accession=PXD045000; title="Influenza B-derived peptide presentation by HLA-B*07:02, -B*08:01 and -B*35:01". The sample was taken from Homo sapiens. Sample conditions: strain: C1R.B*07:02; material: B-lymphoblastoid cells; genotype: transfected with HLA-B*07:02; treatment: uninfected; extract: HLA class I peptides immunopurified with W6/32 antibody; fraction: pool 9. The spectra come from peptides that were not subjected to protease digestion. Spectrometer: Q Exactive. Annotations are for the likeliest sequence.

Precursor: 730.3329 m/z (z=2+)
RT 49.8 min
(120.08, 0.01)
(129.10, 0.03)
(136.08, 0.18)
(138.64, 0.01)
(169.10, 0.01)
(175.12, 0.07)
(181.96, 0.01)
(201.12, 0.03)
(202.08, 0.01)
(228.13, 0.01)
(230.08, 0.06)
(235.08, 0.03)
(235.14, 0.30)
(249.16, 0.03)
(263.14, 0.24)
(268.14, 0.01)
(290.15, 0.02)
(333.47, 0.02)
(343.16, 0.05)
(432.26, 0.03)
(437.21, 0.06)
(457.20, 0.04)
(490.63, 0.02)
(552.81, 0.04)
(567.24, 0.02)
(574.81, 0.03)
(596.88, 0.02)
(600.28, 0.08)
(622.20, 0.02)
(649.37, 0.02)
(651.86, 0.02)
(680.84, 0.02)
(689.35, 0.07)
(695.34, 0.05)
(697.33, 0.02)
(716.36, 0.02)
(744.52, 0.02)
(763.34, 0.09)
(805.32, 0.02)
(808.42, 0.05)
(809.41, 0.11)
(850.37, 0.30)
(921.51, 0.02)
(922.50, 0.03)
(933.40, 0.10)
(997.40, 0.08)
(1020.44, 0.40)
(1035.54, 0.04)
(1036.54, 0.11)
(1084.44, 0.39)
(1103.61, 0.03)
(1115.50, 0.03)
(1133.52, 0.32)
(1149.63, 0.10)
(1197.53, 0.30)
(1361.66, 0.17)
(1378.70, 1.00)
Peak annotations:
  1020.44 y8-CH4SO
  1084.44 y8
  1133.52 y9-CH4SO
  235.14 a2
  850.37 y6
  1197.53 y9
  263.14 b2
  136.08 immonium Y
  933.40 y7-CH4SO
  763.34 y5
  997.40 y7
  600.28 y4
  175.12 y1
  437.21 y3
  290.15 y2
  697.33 b6
  120.08 immonium F
Rank 1: VYLSM[Oxidation]SYYFDR
Confidence: 99%
Theoretical neutral mass: 1458.6490 Da; Precursor error: +1.6 ppm; Intensity explained: 55%; Backbone bonds with an ion: 9 of 10; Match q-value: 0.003